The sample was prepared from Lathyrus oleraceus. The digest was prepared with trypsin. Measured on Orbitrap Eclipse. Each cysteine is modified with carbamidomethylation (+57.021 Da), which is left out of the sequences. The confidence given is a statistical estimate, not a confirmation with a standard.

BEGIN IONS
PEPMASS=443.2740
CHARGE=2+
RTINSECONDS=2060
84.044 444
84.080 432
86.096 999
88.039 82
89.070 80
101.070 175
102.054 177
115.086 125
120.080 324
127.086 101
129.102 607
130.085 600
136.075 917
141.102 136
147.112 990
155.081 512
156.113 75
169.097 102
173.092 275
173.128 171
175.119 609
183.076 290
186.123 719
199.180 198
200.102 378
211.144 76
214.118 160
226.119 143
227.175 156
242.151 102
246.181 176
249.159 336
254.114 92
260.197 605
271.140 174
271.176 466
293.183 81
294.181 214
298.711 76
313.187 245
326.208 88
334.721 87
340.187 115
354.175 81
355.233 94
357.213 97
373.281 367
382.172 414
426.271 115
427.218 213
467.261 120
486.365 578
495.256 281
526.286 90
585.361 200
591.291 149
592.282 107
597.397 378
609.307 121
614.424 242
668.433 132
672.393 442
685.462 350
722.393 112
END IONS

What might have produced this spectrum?
1. EAAQIIIK (prob. 99%)

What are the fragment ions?
147.112	y(1)
260.197	y(2)
373.281	y(3)
486.365	y(4)
614.424	y(5)
685.462	y(6)
129.102	y(1)-H2O
130.085	y(1)-NH3
597.397	y(5)-NH3
668.433	y(6)-NH3
334.721	y(6)-NH3(2+)
183.076	b(2)-H2O
254.114	b(3)-H2O
382.172	b(4)-H2O
495.256	b(5)-H2O
102.054	a(1)
173.092	a(2)
271.140	int. AAQ
313.187	int. AQI
355.233	int. QII
426.271	int. AQII
84.044	immonium E-H2O
84.080	immonium K-NH3
86.096	immonium L/I
101.070	immonium Q

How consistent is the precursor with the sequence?
Calculated m/z 443.2738 implies an error of +0.4 ppm.